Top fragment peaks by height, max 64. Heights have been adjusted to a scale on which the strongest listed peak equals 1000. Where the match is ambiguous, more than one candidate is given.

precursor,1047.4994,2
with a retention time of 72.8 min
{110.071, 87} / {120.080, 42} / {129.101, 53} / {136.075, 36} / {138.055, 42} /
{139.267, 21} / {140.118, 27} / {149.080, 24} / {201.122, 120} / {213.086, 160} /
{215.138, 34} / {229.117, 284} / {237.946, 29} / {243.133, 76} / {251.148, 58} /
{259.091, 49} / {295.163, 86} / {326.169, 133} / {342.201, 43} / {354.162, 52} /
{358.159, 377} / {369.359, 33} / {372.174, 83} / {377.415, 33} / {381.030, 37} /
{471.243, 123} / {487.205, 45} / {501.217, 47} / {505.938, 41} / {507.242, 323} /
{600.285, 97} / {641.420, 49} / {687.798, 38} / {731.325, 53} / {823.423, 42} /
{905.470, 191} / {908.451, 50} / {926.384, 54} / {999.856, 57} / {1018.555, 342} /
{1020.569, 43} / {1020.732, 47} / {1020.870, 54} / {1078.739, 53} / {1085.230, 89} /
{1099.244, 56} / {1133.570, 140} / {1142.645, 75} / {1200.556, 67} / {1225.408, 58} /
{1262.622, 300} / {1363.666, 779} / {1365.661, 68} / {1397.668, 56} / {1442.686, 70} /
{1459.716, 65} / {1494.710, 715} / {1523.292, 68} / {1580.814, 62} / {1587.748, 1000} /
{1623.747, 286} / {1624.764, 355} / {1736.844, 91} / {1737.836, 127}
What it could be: {"VEELEMTEDIRLEPDLY": "confident"}
PTMs: none
Calculated mass: 2092.9875 Da
Mass error: -1.5 ppm
Backbone bonds with an ion: 11 of 16
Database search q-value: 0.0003
Taxon: Bos taurus
Precursor neutral mass: 2092.984 Da
Assignments:
m/z 295.163: y(2)
m/z 507.242: y(4)
m/z 905.470: y(7)
m/z 1018.555: y(8)
m/z 1133.570: y(9)
m/z 1262.622: y(10)
m/z 1363.666: y(11)
m/z 1494.710: y(12)
m/z 1623.747: y(13)
m/z 1736.844: y(14)
m/z 229.117: b(2)
m/z 358.159: b(3)
m/z 471.243: b(4)
m/z 600.285: b(5)
m/z 731.325: b(6)
m/z 1587.748: b(13)
m/z 201.122: a(2)
m/z 213.086: int. PD
m/z 215.138: int. EL-CO
m/z 243.133: int. EL
m/z 259.091: int. EE
m/z 326.169: int. PDL
m/z 354.162: int. EEL-H2O
m/z 372.174: int. EEL
m/z 501.217: int. EELE
m/z 136.075: immonium Y
m/z 1624.764: y(13) M+1
m/z 1737.836: y(14) M+1

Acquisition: The specimen is from Bos taurus. Protease digestion: not performed.